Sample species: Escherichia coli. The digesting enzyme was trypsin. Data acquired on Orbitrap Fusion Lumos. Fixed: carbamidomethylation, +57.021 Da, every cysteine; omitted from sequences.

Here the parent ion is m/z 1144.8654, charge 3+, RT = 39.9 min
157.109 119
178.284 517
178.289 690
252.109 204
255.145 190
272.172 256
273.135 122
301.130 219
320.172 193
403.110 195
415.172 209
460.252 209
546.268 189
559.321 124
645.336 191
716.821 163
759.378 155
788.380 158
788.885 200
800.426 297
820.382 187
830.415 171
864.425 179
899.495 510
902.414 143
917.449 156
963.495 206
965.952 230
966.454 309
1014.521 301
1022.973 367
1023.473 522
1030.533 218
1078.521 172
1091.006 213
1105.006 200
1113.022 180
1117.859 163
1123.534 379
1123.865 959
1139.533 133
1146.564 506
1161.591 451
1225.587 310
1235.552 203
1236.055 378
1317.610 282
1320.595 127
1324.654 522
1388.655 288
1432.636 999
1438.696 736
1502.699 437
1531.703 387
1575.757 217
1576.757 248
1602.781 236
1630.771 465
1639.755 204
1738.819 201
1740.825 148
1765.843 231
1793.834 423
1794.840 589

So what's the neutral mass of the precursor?
3431.574 Da, which is the difference m/z − 1.00728 multiplied by 3.

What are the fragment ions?
ion	m/z
y1-H2O	157.109
y2-NH3	255.145
y2	272.172
b2	320.172
internal-DGDD	403.110
internal-YHN	415.172
y4	460.252
b4	546.268
y5	559.321
b5	645.336
b13²⁺	716.821
b6	759.378
y14-CH4SO²⁺	788.380
y14-CH4SO²⁺ isotope	788.885
y8-CH4SO	800.426
y14²⁺	820.382
b7	830.415
y8	864.425
y9-CH4SO	899.495
b8	917.449
y9	963.495
b17²⁺	965.952
b17²⁺ isotope	966.454
y10-CH4SO	1014.521
b18²⁺	1022.973
b18²⁺ isotope	1023.473
b9	1030.533
y10	1078.521
precursor-CH4SO³⁺	1123.534
precursor-CH4SO³⁺ isotope	1123.865
y11-CH4SO	1161.591
y11	1225.587
b21²⁺	1235.552
b21²⁺ isotope	1236.055
b12	1317.610
y12-CH4SO	1324.654
y12	1388.655
b13	1432.636
y13-CH4SO	1438.696
y13	1502.699
b14	1531.703
y14-CH4SO	1575.757
y14-CH4SO isotope	1576.757
a15	1602.781
b15	1630.771
y14	1639.755
y15-CH4SO	1738.819
a16	1765.843
b16	1793.834
b16 isotope	1794.840

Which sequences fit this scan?
RYPEVNASIDGDDVVYHNYFDVSM[+15.9949]AVSTPR (0.99)

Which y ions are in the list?
y2, y4, y5, y8, y9, y10, y11, y12, y13 and y14.

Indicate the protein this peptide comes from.
Dihydrolipoyllysine-residue succinyltransferase component of 2-oxoglutarate dehydrogenase complex (sucB, P0AFG7), residues 248 to 277.